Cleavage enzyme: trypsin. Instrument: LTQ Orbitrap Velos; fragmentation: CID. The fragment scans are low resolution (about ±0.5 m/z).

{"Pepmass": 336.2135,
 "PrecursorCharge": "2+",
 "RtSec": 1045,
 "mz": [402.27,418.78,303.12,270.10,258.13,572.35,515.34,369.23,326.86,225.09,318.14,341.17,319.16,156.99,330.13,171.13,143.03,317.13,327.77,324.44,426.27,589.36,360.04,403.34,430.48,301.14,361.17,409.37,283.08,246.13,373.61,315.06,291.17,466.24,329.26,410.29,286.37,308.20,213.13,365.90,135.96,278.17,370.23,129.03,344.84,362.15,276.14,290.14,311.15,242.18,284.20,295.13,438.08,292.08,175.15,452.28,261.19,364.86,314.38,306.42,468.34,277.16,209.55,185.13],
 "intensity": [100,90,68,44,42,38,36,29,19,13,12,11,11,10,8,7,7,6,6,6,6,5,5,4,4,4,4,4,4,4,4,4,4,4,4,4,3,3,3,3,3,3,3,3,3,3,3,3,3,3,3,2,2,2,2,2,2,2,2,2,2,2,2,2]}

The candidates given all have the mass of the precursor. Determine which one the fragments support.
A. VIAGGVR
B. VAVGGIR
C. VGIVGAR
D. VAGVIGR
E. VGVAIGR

Result: C, VGIVGAR. Series b and y, matched ions: 6 for A, 8 for B, 12 for C, 6 for D and 8 for E.

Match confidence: near certain
Fragment matches:
b2	156.99
y1	175.15
a3	242.18
y2	246.13
y5++	258.13
b3	270.10
y3	303.12
b4	369.23
b4 isotope	370.23
y4	402.27
y4 isotope	403.34
b5	426.27
y5	515.34
y6	572.35